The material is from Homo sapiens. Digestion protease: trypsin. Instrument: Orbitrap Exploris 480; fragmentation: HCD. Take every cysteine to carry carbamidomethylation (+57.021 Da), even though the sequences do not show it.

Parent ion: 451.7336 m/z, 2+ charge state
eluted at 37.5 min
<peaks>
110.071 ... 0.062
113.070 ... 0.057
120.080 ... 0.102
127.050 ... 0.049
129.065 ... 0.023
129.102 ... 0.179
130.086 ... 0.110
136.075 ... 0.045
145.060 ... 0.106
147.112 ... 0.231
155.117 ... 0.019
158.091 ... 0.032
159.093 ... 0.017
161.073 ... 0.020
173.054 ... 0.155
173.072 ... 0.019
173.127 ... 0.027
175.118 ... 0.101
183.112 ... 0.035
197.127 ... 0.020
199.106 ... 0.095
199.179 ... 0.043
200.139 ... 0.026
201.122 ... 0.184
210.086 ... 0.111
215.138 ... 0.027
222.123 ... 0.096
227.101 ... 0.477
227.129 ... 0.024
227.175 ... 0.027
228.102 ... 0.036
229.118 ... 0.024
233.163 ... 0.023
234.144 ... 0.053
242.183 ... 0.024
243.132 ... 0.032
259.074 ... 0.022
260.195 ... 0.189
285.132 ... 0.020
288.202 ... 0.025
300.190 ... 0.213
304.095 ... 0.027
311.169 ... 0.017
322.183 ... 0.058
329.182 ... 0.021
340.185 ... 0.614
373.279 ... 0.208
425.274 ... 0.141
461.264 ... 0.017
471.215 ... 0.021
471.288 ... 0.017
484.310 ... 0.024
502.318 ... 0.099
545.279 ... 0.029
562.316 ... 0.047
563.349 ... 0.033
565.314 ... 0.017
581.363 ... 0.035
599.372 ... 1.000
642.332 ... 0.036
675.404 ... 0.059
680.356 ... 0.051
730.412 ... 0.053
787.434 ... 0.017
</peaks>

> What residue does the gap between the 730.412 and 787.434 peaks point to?
Delta = 57.022; match: glycine (G) (residue mass 57.021).

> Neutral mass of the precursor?
Multiplying (m/z − 1.00728) by 2 gives a neutral mass of 901.453 Da.

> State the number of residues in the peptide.
8 residues.

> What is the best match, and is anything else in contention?
DGMPELLK (prob. 99%)

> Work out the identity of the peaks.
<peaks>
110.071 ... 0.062 ?
113.070 ... 0.057 ?
120.080 ... 0.102 ?
127.050 ... 0.049 ?
129.065 ... 0.023 ?
129.102 ... 0.179 y1-H2O
130.086 ... 0.110 y1-NH3
136.075 ... 0.045 ?
145.060 ... 0.106 a2
147.112 ... 0.231 y1
155.117 ... 0.019 ?
158.091 ... 0.032 ?
159.093 ... 0.017 ?
161.073 ... 0.020 ?
173.054 ... 0.155 b2
173.072 ... 0.019 ?
173.127 ... 0.027 ?
175.118 ... 0.101 ?
183.112 ... 0.035 ?
197.127 ... 0.020 ?
199.106 ... 0.095 PE-CO internal
199.179 ... 0.043 LL-CO internal
200.139 ... 0.026 ?
201.122 ... 0.184 ?
210.086 ... 0.111 ?
215.138 ... 0.027 EL-CO internal
222.123 ... 0.096 ?
227.101 ... 0.477 PE internal
227.129 ... 0.024 ?
227.175 ... 0.027 LL internal
228.102 ... 0.036 ?
229.118 ... 0.024 ?
233.163 ... 0.023 ?
234.144 ... 0.053 ?
242.183 ... 0.024 y2-H2O
243.132 ... 0.032 EL internal
259.074 ... 0.022 ?
260.195 ... 0.189 y2
285.132 ... 0.020 ?
288.202 ... 0.025 ?
300.190 ... 0.213 y5++
304.095 ... 0.027 b3
311.169 ... 0.017 ?
322.183 ... 0.058 ?
329.182 ... 0.021 ?
340.185 ... 0.614 PEL internal
373.279 ... 0.208 y3
425.274 ... 0.141 ?
461.264 ... 0.017 ?
471.215 ... 0.021 ?
471.288 ... 0.017 ?
484.310 ... 0.024 y4-H2O
502.318 ... 0.099 y4
545.279 ... 0.029 ?
562.316 ... 0.047 ?
563.349 ... 0.033 ?
565.314 ... 0.017 ?
581.363 ... 0.035 y5-H2O
599.372 ... 1.000 y5
642.332 ... 0.036 ?
675.404 ... 0.059 ?
680.356 ... 0.051 ?
730.412 ... 0.053 y6
787.434 ... 0.017 y7
</peaks>

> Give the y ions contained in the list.
y1, y2, y3, y4, y5, y6 and y7.

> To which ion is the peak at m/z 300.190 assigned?
It is y5++ at m/z 300.190: the last 5 residues (PELLK), charge 2+.

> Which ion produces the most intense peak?
What appears at m/z 599.372 is y5, namely the last 5 residues (PELLK), charge 1+.